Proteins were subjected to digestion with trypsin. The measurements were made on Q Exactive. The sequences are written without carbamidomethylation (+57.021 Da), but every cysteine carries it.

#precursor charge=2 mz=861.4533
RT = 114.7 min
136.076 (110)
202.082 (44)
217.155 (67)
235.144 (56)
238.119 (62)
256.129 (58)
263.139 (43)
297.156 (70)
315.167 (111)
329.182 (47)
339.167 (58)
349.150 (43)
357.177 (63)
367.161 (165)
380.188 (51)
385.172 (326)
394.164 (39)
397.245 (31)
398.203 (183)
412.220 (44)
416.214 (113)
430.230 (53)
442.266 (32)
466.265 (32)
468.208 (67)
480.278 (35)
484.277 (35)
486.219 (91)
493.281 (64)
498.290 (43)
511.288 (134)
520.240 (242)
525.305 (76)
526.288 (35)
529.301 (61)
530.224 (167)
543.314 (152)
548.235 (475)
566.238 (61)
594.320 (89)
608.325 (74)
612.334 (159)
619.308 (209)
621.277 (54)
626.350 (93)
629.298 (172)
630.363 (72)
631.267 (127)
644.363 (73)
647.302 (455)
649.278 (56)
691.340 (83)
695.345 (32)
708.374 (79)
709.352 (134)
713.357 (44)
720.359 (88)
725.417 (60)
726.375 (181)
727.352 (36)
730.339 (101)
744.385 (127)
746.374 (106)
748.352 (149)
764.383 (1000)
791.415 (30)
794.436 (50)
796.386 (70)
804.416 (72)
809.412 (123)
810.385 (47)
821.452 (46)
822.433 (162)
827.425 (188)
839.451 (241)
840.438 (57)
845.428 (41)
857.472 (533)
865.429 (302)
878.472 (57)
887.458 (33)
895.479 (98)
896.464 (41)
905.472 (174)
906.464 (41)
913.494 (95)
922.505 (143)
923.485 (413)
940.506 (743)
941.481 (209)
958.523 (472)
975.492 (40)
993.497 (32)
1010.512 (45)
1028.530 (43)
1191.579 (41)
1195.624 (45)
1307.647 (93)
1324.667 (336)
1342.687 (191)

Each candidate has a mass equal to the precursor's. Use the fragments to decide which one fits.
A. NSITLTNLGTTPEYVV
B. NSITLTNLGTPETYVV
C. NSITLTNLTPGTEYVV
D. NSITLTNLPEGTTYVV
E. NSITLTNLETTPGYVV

Option C: NSITLTNLTPGTEYVV.

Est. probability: 99%
Fragment matches:
- y2, 217.155
- y7, 764.383
- y8, 865.429
- b2, 202.082
- b3, 315.167
- b4, 416.214
- b5, 529.301
- b7, 744.385
- b8, 857.472
- b9, 958.523
- b13, 1342.687
- y7-H2O, 746.374
- b3-H2O, 297.156
- b4-H2O, 398.203
- b5-H2O, 511.288
- b6-H2O, 612.334
- b7-H2O, 726.375
- b9-H2O, 940.506
- b12-H2O, 1195.624
- b13-H2O, 1324.667
- int(YV-CO), 235.144
- int(TPG-H2O), 238.119
- int(TPG), 256.129
- int(YV), 263.139
- int(LTN), 329.182
- int(TPGT), 357.177
- int(PGTE), 385.172
- int(TEY), 394.164
- int(TLTN), 430.230
- int(LTNL), 442.266
- int(PGTEY), 548.235
- int(PGTEYV), 647.302
- imm. Y, 136.076